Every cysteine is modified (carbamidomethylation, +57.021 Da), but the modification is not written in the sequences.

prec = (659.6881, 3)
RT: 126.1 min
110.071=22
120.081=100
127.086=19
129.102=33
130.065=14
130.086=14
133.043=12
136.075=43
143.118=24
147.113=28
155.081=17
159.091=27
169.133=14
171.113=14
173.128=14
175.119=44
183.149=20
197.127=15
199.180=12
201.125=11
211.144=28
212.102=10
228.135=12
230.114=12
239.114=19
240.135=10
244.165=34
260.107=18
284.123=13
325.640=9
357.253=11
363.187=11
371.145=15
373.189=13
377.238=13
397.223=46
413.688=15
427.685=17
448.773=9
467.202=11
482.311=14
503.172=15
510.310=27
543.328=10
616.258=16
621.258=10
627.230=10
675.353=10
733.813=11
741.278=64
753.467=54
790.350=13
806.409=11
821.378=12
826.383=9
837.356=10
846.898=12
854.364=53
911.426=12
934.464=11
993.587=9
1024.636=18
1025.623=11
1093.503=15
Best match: THPMCNLVASLPLWLPK, 0.99
Calculated mass: 1976.0376 Da | Backbone bonds with an ion: 10 of 16 | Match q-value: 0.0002 | Measured neutral mass: 1976.042 Da | Residues whose order the peaks leave open: T1-H2, P3-M4, V8-L11, P12-L13
Fragment annotation: H immonium (110.071), y1-H2O (129.102), y1-NH3 (130.086), C(cam) immonium (133.043), y1 (147.113), W immonium (159.091), b2 (239.114), y2 (244.165), y3 (357.253), b6^2+ (371.145), y6^2+ (377.238), internal-PLW (397.223), b7^2+ (427.685), b4 (467.202), internal-PMCN (503.172), internal-LPLW (510.310), y4 (543.328), internal-PMCNL (616.258), b5 (627.230), b6 (741.278), y6 (753.467), b7 (854.364), b10-H2O (1093.503)

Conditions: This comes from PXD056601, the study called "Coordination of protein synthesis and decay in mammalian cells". The sample comes from Mus musculus. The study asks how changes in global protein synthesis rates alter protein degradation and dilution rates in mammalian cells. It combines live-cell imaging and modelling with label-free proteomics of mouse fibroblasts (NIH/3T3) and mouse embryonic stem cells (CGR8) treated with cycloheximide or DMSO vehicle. Digested with trypsin. Instrument: Orbitrap Exploris 480; fragmentation: HCD.